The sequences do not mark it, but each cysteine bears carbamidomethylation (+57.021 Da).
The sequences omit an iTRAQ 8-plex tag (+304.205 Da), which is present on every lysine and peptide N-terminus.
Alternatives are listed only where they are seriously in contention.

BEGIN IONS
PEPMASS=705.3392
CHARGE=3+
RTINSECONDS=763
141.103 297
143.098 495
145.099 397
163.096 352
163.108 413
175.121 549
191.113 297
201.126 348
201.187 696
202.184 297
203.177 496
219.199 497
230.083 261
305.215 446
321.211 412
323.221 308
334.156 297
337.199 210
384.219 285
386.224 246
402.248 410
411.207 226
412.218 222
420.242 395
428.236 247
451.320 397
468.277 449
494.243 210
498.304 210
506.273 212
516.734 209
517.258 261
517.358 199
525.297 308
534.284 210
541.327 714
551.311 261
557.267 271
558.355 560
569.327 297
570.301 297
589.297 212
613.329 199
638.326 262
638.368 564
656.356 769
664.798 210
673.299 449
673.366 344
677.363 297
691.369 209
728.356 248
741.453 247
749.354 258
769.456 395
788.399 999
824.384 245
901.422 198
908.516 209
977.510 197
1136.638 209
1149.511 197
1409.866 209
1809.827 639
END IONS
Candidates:
  YTSLPTDEDDDIRNR, probability 0.99
Molecular formula: C81[13C]7H140N25[15N]O34
Share of listed intensity explained: 30%
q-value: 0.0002
Protein match: Uncharacterized protein (Ahy_A06g026292, A0A444YGC9)
Protein positions: 9-23
Ion assignments: y1 175.12; y4 558.36; y5 673.37; y6 788.40; y8^2+ 516.73; y11^2+ 673.30; b1 468.28; b2 569.33; b3 656.36; y3-17 428.24; y11-17^2+ 664.80; b2-18 551.31; a2 541.33; intact tag 305.22

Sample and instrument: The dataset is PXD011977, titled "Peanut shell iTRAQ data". The sample was taken from Arachis hypogaea. Experimental condition: run type: fraction series; material: shell; extract: high-pH reversed-phase peptide fraction; itraq channels: mixed treatment conditions. Proteins were digested with trypsin. The data come from TripleTOF 5600.